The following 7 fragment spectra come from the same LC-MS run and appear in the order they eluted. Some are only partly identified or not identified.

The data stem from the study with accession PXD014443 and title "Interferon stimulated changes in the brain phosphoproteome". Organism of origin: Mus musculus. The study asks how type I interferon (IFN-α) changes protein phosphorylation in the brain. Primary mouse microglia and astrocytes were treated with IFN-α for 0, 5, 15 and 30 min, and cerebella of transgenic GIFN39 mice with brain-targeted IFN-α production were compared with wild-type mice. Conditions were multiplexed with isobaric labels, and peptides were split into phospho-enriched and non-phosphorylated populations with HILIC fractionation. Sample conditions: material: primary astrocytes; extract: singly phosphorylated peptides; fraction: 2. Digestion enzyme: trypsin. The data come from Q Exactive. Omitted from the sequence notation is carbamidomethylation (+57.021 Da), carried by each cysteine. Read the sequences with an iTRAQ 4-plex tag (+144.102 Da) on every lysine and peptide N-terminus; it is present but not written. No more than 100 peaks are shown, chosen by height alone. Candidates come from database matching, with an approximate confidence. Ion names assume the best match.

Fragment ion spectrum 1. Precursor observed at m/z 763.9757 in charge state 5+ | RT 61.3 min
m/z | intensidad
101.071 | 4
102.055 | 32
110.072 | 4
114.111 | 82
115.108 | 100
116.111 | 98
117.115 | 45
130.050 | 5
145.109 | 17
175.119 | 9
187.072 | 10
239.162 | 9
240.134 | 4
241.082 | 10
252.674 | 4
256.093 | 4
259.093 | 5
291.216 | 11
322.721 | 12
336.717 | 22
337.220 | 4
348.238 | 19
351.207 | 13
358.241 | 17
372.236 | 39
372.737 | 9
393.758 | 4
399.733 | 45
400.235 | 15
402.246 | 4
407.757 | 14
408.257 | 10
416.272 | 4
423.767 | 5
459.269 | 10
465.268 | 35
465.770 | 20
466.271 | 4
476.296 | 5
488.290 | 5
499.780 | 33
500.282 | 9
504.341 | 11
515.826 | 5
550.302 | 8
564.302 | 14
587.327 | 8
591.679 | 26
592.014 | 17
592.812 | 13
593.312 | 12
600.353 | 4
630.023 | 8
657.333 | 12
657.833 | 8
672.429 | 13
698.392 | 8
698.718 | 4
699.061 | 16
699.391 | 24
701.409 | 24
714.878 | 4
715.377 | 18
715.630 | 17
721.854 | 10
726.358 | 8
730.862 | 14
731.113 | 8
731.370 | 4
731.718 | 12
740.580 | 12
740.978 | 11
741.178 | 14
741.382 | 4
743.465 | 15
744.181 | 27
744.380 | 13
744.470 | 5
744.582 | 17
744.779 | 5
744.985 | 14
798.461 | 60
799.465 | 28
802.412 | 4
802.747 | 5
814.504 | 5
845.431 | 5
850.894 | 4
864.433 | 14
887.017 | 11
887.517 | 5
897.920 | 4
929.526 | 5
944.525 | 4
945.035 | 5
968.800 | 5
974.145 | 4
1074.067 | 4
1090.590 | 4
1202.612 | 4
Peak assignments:
* 291.216 = y(1)
* 348.238 = y(2)
* 476.296 = y(3)
* 701.409 = y(5)
* 351.207 = y(5)^2+
* 798.461 = y(6)
* 399.733 = y(6)^2+
* 600.353 = y(8)^2+
* 887.017 = y(12)^2+
* 591.679 = y(12)^3+
* 944.525 = y(13)^2+
* 630.023 = y(13)^3+
* 1202.612 = y(17)^2+
* 504.341 = b(2)
* 252.674 = b(2)^2+
* 672.429 = b(4)
* 336.717 = b(4)^2+
* 743.465 = b(5)
* 372.236 = b(5)^2+
* 814.504 = b(6)
* 407.757 = b(6)^2+
* 929.526 = b(7)
* 465.268 = b(7)^2+
* 459.269 = y(3)-NH3
* 587.327 = y(4)-NH3
* 499.780 = b(8)-H3PO4^2+
* 564.302 = b(9)-H3PO4^2+
* 592.812 = b(10)-H3PO4^2+
* 657.333 = b(11)-H3PO4^2+
* 721.854 = b(12)-H3PO4^2+
* 850.894 = b(14)-H3PO4^2+
* 744.181 = p-H3PO4^5+
* 187.072 = internal AD
* 240.134 = internal PAA
* 241.082 = internal EE-H2O
* 259.093 = internal EE
* 402.246 = internal KE
* 101.071 = Q immonium
* 102.055 = E immonium
* 145.109 = cleaved tag
* 114.111 = tag reporter
* 115.108 = tag reporter
* 116.111 = tag reporter
* 117.115 = tag reporter
* 337.220 = b(4)^2+ isotope
* 372.737 = b(5)^2+ isotope
* 400.235 = y(6)^2+ isotope
* 408.257 = b(6)^2+ isotope
* 465.770 = b(7)^2+ isotope
* 466.271 = b(7)^2+ 2nd isotope
* 500.282 = b(8)-H3PO4^2+ isotope
* 592.014 = y(12)^3+ isotope
* 593.312 = b(10)-H3PO4^2+ isotope
* 657.833 = b(11)-H3PO4^2+ isotope
* 744.380 = p-H3PO4^5+ isotope
* 744.470 = b(5) isotope
* 744.582 = p-H3PO4^5+ 2nd isotope
* 744.779 = p-H3PO4^5+ 3rd isotope
* 799.465 = y(6) isotope
* 887.517 = y(12)^2+ isotope
* 945.035 = y(13)^2+ isotope
Candidate: SKPAAADS(ph)EGEEEEEDTAKEKEPPQQGK via the M+1 peak - 99%
Chemical formula: C143[13C]15H257N39[15N]5O62P
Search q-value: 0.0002
From protein: ATP-binding cassette sub-family F member 1 (Abcf1, Q6P542)
Residues: 187-214
Organism: Mus musculus

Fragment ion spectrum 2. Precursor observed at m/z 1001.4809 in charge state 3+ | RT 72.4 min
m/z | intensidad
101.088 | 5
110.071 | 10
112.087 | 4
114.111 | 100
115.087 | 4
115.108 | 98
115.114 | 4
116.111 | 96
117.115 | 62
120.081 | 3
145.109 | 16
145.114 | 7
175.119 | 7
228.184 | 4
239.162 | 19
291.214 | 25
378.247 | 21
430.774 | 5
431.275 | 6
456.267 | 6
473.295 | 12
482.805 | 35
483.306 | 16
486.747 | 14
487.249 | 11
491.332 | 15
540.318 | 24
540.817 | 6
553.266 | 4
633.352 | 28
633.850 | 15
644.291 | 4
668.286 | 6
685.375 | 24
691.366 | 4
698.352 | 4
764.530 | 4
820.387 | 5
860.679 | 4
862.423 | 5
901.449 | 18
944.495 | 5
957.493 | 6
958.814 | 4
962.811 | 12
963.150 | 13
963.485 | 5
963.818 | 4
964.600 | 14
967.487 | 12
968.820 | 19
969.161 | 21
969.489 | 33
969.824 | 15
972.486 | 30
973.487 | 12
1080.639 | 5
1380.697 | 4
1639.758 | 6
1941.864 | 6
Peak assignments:
* 291.214 = y(1)
* 378.247 = y(2)
* 491.332 = y(3)
* 964.600 = y(6)
* 482.805 = y(6)^2+
* 540.318 = y(7)^2+
* 633.352 = y(9)^2+
* 473.295 = b(3)
* 685.375 = b(5)
* 430.774 = y(5)-NH3^2+
* 862.423 = y(14)-NH3^2+
* 967.487 = y(16)-NH3^2+
* 456.267 = b(3)-NH3
* 698.352 = b(13)-H3PO4^2+
* 1639.758 = b(15)-H3PO4
* 820.387 = b(15)-H3PO4^2+
* 968.820 = p-H3PO4^3+
* 112.087 = R-NH3 immonium
* 145.109 = cleaved tag
* 114.111 = tag reporter
* 115.108 = tag reporter
* 115.114 = tag reporter
* 116.111 = tag reporter
* 117.115 = tag reporter
* 483.306 = y(6)^2+ isotope
* 540.817 = y(7)^2+ isotope
* 633.850 = y(9)^2+ isotope
* 969.161 = p-H3PO4^3+ isotope
* 969.489 = p-H3PO4^3+ 2nd isotope
* 969.824 = p-H3PO4^3+ 3rd isotope
Candidate: TARPN(deam)S(ph)EAPLSGSEDADDSNKLSK - 90%
Chemical formula: C112[13C]9H201N33[15N]3O50P
From protein: Eukaryotic translation initiation factor 5B (Eif5b, Q05D44)
Residues: 127-150
Organism: Mus musculus

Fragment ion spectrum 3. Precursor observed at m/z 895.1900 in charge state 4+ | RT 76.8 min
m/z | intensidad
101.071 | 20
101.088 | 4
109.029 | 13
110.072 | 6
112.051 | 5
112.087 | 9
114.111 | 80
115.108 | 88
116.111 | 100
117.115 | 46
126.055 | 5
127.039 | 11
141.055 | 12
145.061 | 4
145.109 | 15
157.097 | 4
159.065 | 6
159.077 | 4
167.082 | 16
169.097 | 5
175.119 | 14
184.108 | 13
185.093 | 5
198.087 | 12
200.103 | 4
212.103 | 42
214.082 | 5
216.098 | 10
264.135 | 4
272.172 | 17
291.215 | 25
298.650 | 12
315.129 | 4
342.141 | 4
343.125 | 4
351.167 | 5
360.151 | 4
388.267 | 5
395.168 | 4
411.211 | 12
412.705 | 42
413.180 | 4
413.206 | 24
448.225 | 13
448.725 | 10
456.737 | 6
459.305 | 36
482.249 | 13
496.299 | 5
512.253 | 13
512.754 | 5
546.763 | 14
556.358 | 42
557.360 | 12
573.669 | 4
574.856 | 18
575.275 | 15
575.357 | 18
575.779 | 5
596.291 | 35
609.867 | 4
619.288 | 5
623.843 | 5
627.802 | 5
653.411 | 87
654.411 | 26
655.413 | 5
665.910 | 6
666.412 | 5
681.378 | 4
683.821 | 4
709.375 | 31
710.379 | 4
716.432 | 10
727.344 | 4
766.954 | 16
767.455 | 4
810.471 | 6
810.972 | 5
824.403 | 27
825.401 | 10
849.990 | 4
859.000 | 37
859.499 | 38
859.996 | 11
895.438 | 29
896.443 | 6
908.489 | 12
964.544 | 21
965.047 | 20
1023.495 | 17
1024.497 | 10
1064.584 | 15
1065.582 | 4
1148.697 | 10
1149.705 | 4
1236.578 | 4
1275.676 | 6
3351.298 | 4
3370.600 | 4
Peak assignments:
* 291.215 = y(1)
* 459.305 = y(3)
* 556.358 = y(4)
* 653.411 = y(5)
* 623.843 = y(9)^2+
* 411.211 = b(2)
* 482.249 = b(3)
* 596.291 = b(4)
* 298.650 = b(4)^2+
* 709.375 = b(5)
* 824.403 = b(6)
* 412.705 = b(6)^2+
* 448.225 = b(7)^2+
* 1023.495 = b(8)
* 512.253 = b(8)^2+
* 627.802 = b(11)^2+
* 727.344 = b(13)^2+
* 1148.697 = y(9)-H3PO4
* 574.856 = y(9)-H3PO4^2+
* 546.763 = b(9)-H2O^2+
* 575.275 = b(10)-H2O^2+
* 1236.578 = b(11)-H2O
* 619.288 = b(11)-NH3^2+
* 681.378 = a(5)
* 145.061 = internal SG
* 157.097 = internal PS-CO
* 167.082 = internal PS-H2O
* 169.097 = internal AP
* 184.108 = internal PN-CO
* 185.093 = internal PS
* 198.087 = internal QS-H2O
* 200.103 = internal AQ
* 212.103 = internal PN
* 216.098 = internal QS
* 315.129 = internal DAQ
* 360.151 = internal QSGS
* 101.071 = Q immonium
* 110.072 = H immonium
* 145.109 = cleaved tag
* 114.111 = tag reporter
* 115.108 = tag reporter
* 116.111 = tag reporter
* 117.115 = tag reporter
* 413.206 = b(6)^2+ isotope
* 448.725 = b(7)^2+ isotope
* 512.754 = b(8)^2+ isotope
* 557.360 = y(4) isotope
* 575.357 = y(9)-H3PO4^2+ isotope
* 575.779 = b(10)-H2O^2+ isotope
* 654.411 = y(5) isotope
* 655.413 = y(5) 2nd isotope
* 710.379 = b(5) isotope
* 825.401 = b(6) isotope
* 1024.497 = b(8) isotope
* 1149.705 = y(9)-H3PO4 isotope
Candidate: EHANIDAQSGSQAPNPSTTIS(ph)PGKS(ph)PPPAK via the M+1 peak - 60%; alternatively EHANIDAQS(ph)GSQAPNPSTTISPGKS(ph)PPPAK via the M+1 peak - 15%; alternatively EHANIDAQSGSQAPNPS(ph)TTISPGKS(ph)PPPAK via the M+1 peak - 10%; alternatively EHANIDAQSGSQAPNPSTT(ph)ISPGKS(ph)PPPAK via the M+1 peak - 5%
From protein: NAD-dependent protein deacetylase sirtuin-2 (Sirt2, Q8VDQ8)
Residues: 348-377
Organism: Mus musculus

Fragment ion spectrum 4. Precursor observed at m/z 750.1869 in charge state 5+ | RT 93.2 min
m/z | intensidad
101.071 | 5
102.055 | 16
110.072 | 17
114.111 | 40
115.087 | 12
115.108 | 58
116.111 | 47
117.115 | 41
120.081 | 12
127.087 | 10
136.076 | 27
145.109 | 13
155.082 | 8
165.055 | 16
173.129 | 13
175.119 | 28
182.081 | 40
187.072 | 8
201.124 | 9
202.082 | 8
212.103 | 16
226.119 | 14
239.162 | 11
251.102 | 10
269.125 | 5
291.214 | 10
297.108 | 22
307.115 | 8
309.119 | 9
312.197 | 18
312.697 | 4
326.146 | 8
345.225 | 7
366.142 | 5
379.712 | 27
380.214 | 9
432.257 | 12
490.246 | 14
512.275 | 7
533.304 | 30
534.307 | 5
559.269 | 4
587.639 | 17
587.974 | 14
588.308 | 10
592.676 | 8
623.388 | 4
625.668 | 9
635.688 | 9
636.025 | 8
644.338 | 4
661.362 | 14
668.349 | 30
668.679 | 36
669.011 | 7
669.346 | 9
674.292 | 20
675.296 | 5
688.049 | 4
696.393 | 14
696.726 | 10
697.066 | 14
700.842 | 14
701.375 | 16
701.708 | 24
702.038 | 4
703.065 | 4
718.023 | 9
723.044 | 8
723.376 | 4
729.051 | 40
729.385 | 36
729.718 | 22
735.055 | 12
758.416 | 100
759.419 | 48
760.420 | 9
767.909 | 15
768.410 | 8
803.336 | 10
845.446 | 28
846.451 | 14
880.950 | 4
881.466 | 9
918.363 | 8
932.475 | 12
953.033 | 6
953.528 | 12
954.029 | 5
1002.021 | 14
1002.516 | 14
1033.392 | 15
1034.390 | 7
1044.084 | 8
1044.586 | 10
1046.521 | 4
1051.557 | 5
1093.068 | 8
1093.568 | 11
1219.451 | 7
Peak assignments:
* 175.119 = y(1)
* 345.225 = y(3)
* 432.257 = y(4)
* 533.304 = y(5)
* 661.362 = y(6)
* 758.416 = y(7)
* 379.712 = y(7)^2+
* 845.446 = y(8)
* 932.475 = y(9)
* 1046.521 = y(10)
* 767.909 = b(11)^2+
* 512.275 = b(11)^3+
* 880.950 = b(13)^2+
* 587.639 = b(13)^3+
* 1002.021 = b(15)^2+
* 668.349 = b(15)^3+
* 1051.557 = b(16)^2+
* 701.375 = b(16)^3+
* 735.055 = b(17)^3+
* 644.338 = y(6)-NH3
* 623.388 = b(4)-H3PO4
* 312.197 = b(4)-H3PO4^2+
* 953.033 = b(15)-H3PO4^2+
* 1093.068 = b(17)-H2O^2+
* 127.087 = internal PG-CO
* 155.082 = internal PG
* 173.129 = internal VT-CO
* 187.072 = internal EG
* 201.124 = internal VT
* 202.082 = internal SN
* 212.103 = internal PN
* 226.119 = internal PQ
* 269.125 = internal GPN
* 326.146 = internal PNN
* 669.346 = internal PEIEVT
* 101.071 = Q immonium
* 102.055 = E immonium
* 145.109 = cleaved tag
* 114.111 = tag reporter
* 115.108 = tag reporter
* 116.111 = tag reporter
* 117.115 = tag reporter
* 312.697 = b(4)-H3PO4^2+ isotope
* 380.214 = y(7)^2+ isotope
* 534.307 = y(5) isotope
* 587.974 = b(13)^3+ isotope
* 588.308 = b(13)^3+ 2nd isotope
* 668.679 = b(15)^3+ isotope
* 669.011 = b(15)^3+ 2nd isotope
* 701.708 = b(16)^3+ isotope
* 702.038 = b(16)^3+ 2nd isotope
* 759.419 = y(7) isotope
* 760.420 = y(7) 2nd isotope
* 768.410 = b(11)^2+ isotope
* 846.451 = y(8) isotope
* 953.528 = b(15)-H3PO4^2+ isotope
* 954.029 = b(15)-H3PO4^2+ 2nd isotope
* 1002.516 = b(15)^2+ isotope
* 1093.568 = b(17)-H2O^2+ isotope
Candidate: RPRS(ph)PGSNSKVPEIEVTVEGPNNSSPQTSAVR via the M+2 peak - 85%; alternatively RPRS(ph)PGSNSKVPEIEVTVEGPN(deam)NSSPQTSAVR via the M+1 peak - 5%
Chemical formula: C148[13C]6H259N48[15N]2O56P
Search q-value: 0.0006
From protein: General transcription factor II-I (Gtf2i, Q9ESZ8)
Residues: 671-702
Organism: Mus musculus

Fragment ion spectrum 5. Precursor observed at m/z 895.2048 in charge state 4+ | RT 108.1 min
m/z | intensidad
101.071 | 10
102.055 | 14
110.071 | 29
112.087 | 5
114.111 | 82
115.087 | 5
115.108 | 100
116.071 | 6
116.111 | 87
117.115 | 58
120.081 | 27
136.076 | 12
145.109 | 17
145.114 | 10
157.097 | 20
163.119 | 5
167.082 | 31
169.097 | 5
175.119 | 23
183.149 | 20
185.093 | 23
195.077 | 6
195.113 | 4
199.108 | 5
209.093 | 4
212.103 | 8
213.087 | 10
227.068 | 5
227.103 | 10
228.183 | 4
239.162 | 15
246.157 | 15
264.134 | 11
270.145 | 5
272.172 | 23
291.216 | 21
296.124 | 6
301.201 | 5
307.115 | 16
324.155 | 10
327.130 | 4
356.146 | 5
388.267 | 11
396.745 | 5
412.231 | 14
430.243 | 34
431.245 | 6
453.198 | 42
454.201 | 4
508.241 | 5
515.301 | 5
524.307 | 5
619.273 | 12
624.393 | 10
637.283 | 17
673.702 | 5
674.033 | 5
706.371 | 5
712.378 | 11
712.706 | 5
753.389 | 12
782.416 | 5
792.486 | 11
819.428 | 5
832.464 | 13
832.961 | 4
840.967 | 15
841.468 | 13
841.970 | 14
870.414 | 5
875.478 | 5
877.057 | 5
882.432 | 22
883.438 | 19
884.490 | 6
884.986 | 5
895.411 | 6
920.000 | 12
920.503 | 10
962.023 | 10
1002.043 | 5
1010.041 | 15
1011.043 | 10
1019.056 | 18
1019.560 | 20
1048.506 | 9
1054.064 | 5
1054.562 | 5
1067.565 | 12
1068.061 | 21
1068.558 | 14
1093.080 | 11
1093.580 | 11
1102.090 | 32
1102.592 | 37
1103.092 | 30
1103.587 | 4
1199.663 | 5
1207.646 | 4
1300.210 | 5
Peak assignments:
* 175.119 = y(1)
* 272.172 = y(2)
* 624.393 = y(5)
* 792.486 = y(7)
* 396.745 = y(7)^2+
* 524.307 = y(10)^2+
* 840.967 = y(16)^2+
* 884.490 = y(17)^2+
* 920.000 = y(18)^2+
* 1019.056 = y(20)^2+
* 246.157 = b(1)
* 430.243 = b(3)
* 753.389 = b(6)
* 882.432 = b(7)
* 515.301 = y(10)-H2O^2+
* 832.464 = y(16)-NH3^2+
* 875.478 = y(17)-H2O^2+
* 962.023 = y(19)-NH3^2+
* 1010.041 = y(20)-H2O^2+
* 1102.090 = y(22)-H3PO4^2+
* 412.231 = b(3)-H2O
* 1048.506 = b(9)-H2O
* 270.145 = internal PTA
* 324.155 = internal PPE
* 356.146 = internal PEE
* 453.198 = internal PPEE
* 508.241 = internal PSPPE
* 637.283 = internal PSPPEE
* 102.055 = E immonium
* 110.071 = H immonium
* 112.087 = R-NH3 immonium
* 145.109 = cleaved tag
* 114.111 = tag reporter
* 115.108 = tag reporter
* 116.111 = tag reporter
* 117.115 = tag reporter
* 431.245 = b(3) isotope
* 454.201 = internal PPEE isotope
* 832.961 = y(16)-NH3^2+ isotope
* 841.468 = y(16)^2+ isotope
* 841.970 = y(16)^2+ 2nd isotope
* 883.438 = b(7) isotope
* 884.986 = y(17)^2+ isotope
* 920.503 = y(18)^2+ isotope
* 1019.560 = y(20)^2+ isotope
* 1102.592 = y(22)-H3PO4^2+ isotope
* 1103.092 = y(22)-H3PO4^2+ 2nd isotope
* 1103.587 = y(22)-H3PO4^2+ 3rd isotope
Candidate: TPSPPEEPSPLPS(ph)PTASPNHTLAPASPAPVRPR via the M+1 peak - 70%; alternatively TPSPPEEPS(ph)PLPSPTASPNHTLAPASPAPVRPR via the M+1 peak - 25%

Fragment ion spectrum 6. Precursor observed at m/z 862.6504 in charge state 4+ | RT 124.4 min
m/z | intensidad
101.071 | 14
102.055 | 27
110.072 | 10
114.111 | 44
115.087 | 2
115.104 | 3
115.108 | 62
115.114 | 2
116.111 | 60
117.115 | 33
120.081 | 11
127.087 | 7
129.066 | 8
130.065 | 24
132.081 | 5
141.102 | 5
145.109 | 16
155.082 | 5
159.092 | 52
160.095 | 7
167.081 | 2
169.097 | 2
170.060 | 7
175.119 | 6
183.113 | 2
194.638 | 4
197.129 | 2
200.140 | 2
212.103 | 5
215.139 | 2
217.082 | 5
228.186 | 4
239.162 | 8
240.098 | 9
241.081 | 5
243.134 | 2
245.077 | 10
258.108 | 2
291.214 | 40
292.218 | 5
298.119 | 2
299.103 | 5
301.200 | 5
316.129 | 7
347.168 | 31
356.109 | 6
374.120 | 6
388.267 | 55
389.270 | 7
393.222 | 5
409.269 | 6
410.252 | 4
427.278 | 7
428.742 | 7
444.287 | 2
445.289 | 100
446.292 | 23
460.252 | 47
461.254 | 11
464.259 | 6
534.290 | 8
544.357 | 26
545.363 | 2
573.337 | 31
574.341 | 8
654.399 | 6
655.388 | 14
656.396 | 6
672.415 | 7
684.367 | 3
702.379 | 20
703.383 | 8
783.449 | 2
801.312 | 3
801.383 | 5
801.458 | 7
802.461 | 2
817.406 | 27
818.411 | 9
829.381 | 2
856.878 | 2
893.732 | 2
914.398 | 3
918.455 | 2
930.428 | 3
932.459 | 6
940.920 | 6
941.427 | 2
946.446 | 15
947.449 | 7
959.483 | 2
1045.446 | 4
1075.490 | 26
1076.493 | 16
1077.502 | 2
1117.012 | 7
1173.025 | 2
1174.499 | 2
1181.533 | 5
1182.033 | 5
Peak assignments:
* 291.214 = y(1)
* 388.267 = y(2)
* 194.638 = y(2)^2+
* 445.289 = y(3)
* 544.357 = y(4)
* 672.415 = y(5)
* 801.458 = y(6)
* 347.168 = b(2)
* 460.252 = b(3)
* 573.337 = b(4)
* 702.379 = b(5)
* 817.406 = b(6)
* 946.446 = b(7)
* 1075.490 = b(8)
* 427.278 = y(3)-H2O
* 655.388 = y(5)-NH3
* 783.449 = y(6)-H2O
* 684.367 = b(5)-H2O
* 1117.012 = b(18)-H3PO4^2+
* 1181.533 = b(19)-H3PO4^2+
* 918.455 = a(7)
* 127.087 = internal GP-CO
* 155.082 = internal GP
* 215.139 = internal IE-CO
* 217.082 = internal DT
* 240.098 = internal EQ-H2O
* 243.134 = internal IE
* 245.077 = internal ED
* 258.108 = internal EQ
* 298.119 = internal EW-H2O
* 316.129 = internal EW
* 356.109 = internal EDE-H2O
* 374.120 = internal EDE
* 101.071 = Q immonium
* 102.055 = E immonium
* 159.092 = W immonium
* 145.109 = cleaved tag
* 114.111 = tag reporter
* 115.104 = tag reporter
* 115.108 = tag reporter
* 115.114 = tag reporter
* 116.111 = tag reporter
* 117.115 = tag reporter
* 160.095 = W immonium isotope
* 292.218 = y(1) isotope
* 389.270 = y(2) isotope
* 446.292 = y(3) isotope
* 461.254 = b(3) isotope
* 545.363 = y(4) isotope
* 574.341 = b(4) isotope
* 656.396 = y(5)-NH3 isotope
* 703.383 = b(5) isotope
* 802.461 = y(6) isotope
* 818.411 = b(6) isotope
* 947.449 = b(7) isotope
* 1076.493 = b(8) isotope
* 1077.502 = b(8) 2nd isotope
* 1182.033 = b(19)-H3PO4^2+ isotope
Candidate: SDLIEDEELEDTGKGS(ph)EDEWEQVGPK via the M+1 peak - 65%; alternatively SDLIEDEELEDT(ph)GKGSEDEWEQVGPK via the M+1 peak - 35%
From protein: Ubiquitin carboxyl-terminal hydrolase 10 (Usp10, P52479)
Residues: 555-580
Organism: Mus musculus

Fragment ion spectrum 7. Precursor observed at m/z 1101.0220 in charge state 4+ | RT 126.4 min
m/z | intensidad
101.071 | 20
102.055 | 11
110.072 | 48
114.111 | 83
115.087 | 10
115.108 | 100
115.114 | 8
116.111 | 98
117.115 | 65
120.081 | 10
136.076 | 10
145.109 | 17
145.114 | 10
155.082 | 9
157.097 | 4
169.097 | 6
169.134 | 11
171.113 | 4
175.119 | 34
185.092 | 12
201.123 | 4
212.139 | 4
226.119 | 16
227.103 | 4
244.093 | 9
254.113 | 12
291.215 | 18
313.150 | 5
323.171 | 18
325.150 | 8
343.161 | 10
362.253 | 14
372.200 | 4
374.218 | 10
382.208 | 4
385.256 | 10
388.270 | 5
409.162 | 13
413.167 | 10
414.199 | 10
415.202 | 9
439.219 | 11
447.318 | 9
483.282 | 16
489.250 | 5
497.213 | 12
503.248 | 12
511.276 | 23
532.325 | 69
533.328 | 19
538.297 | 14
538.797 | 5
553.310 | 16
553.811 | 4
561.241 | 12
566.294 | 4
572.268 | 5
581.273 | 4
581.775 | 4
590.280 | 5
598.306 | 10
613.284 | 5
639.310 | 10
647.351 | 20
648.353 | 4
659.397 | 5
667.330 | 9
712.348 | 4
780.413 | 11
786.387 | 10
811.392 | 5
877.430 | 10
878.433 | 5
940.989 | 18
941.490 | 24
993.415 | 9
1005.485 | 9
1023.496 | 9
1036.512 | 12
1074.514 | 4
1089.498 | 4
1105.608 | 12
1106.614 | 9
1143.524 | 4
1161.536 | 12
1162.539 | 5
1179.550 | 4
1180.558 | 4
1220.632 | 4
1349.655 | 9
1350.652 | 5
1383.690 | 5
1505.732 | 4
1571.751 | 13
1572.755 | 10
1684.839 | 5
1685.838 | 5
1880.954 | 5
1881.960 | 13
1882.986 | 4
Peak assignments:
* 175.119 = y(1)
* 385.256 = y(3)
* 532.325 = y(4)
* 647.351 = y(5)
* 1105.608 = y(8)
* 553.310 = y(8)^2+
* 1220.632 = y(9)
* 1383.690 = y(10)
* 1571.751 = y(12)
* 786.387 = y(12)^2+
* 1684.839 = y(13)
* 1880.954 = y(15)
* 940.989 = y(15)^2+
* 374.218 = b(2)
* 511.276 = b(3)
* 598.306 = b(4)
* 993.415 = b(7)
* 497.213 = b(7)^2+
* 561.241 = b(8)^2+
* 667.330 = b(5)-H3PO4
* 780.413 = b(6)-H3PO4
* 1023.496 = b(8)-H3PO4
* 1143.524 = b(21)-H3PO4^2+
* 483.282 = a(3)
* 157.097 = internal GV
* 171.113 = internal LG
* 185.092 = internal SP
* 226.119 = internal PQ
* 244.093 = internal DQ
* 313.150 = internal PQS
* 323.171 = internal PPQ
* 566.294 = internal PPQSGV
* 101.071 = Q immonium
* 110.072 = H immonium
* 120.081 = F immonium
* 136.076 = Y immonium
* 145.109 = cleaved tag
* 114.111 = tag reporter
* 115.108 = tag reporter
* 115.114 = tag reporter
* 116.111 = tag reporter
* 117.115 = tag reporter
* 533.328 = y(4) isotope
* 553.811 = y(8)^2+ isotope
* 648.353 = y(5) isotope
* 941.490 = y(15)^2+ isotope
* 1106.614 = y(8) isotope
* 1572.755 = y(12) isotope
* 1685.838 = y(13) isotope
Candidate: TQHSS(ph)LDQSSPPQSGVSASYN(deam)HPVLGMYDAKDDFPLR - 60%; alternatively TQHSS(ph)LDQSSPPQSGVSASYNHPVLGMYDAKDDFPLR via the M+1 peak - 25%
From protein: Histone deacetylase 4 (Hdac4, Q6NZM9)
Residues: 205-241
Organism: Mus musculus